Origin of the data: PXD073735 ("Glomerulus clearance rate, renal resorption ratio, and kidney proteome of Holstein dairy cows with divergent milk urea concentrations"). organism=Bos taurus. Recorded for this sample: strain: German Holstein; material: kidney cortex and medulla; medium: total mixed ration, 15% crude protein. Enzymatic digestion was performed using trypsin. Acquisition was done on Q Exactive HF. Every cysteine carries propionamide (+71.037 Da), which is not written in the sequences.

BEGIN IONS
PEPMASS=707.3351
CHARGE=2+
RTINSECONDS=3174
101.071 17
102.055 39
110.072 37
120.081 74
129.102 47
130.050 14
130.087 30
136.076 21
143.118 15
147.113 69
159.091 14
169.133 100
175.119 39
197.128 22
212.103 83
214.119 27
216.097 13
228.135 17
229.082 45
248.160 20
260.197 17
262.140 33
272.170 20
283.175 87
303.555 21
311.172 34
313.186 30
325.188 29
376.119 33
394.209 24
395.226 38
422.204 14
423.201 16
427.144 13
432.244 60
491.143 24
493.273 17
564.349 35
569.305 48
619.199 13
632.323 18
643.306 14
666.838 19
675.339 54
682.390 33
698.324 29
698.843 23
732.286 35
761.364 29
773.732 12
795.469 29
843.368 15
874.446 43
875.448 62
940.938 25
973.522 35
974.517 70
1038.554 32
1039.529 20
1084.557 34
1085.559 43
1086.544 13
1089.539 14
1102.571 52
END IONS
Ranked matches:
1. (+27.99)-AEM(+15.99)DQILHGLDK, 0.90
Modifications: formylation on the N-terminus and oxidation on M3
Molecular formula: C59H96N16O22S
Precursor error: -3.5 ppm
Matched intensity: 35%
Cleavages seen: 9 of 11
Species: Bos taurus
Neutral mass: 1412.656 Da
Stretches of unproven order: A1-E2, G9-L10
Fragment annotation:
- imm. Q, 101.071
- imm. E, 102.055
- imm. H, 110.072
- y1-H2O, 129.102
- y1-NH3, 130.087
- y1, 147.113
- b2, 229.082
- y2, 262.140
- b3, 376.119
- internal HGLD, 423.201
- b4-CH4SO, 427.144
- y4, 432.244
- b4, 491.143
- y5, 569.305
- b5, 619.199
- p-CH4SO++, 675.339
- y6, 682.390
- p-H2O++, 698.324
- b6, 732.286
- y7, 795.469
- y9, 1038.554